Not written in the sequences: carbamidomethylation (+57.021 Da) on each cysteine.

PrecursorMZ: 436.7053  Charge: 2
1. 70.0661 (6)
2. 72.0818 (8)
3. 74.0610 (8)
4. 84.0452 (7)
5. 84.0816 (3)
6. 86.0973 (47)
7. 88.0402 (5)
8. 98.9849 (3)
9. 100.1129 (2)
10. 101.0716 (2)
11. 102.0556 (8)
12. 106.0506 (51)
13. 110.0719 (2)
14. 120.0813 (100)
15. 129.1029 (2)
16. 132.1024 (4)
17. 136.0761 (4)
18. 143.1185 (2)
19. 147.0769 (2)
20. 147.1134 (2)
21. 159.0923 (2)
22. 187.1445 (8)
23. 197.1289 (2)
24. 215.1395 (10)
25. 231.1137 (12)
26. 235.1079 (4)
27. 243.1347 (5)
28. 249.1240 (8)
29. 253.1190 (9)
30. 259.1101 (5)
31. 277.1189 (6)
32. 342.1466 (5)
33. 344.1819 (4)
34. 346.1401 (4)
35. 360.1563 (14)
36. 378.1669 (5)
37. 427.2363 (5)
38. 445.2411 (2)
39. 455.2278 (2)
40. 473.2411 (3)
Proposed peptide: EFTLEFS (moderate)
Measured neutral mass: 871.396 Da
Ion assignments:
imm(T): 74.0610
imm(E-H2O): 84.0452
imm(L/I): 86.0973
y1-H2O: 88.0402
a1: 102.0556
y1: 106.0506
imm(F): 120.0813
internal TL-CO: 187.1445
internal TL-H2O: 197.1289
internal TL: 215.1395
y2-H2O: 235.1079
internal LE: 243.1347
a2: 249.1240
y2: 253.1190
b2-H2O: 259.1101
b2: 277.1189
internal TLE: 344.1819
b3-H2O: 360.1563
b3: 378.1669
b4-H2O: 473.2411

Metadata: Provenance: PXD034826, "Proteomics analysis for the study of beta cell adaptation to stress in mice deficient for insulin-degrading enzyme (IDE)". Sample species: Mus musculus. Islets (~100 per mouse) lysed in RIPA, ethanol-precipitated, reduced/alkylated (TCEP/CAA), trypsin digested; nanoLC on 50 cm C18 column, 180 min gradient, Q Exactive Plus, top-10 data-dependent HCD, triplicate injections. The sample: strain: NOD; material: pancreatic islets. Protease: trypsin. Multiply charged fragments may be listed at their singly charged m/z, since the data were charge-deconvoluted.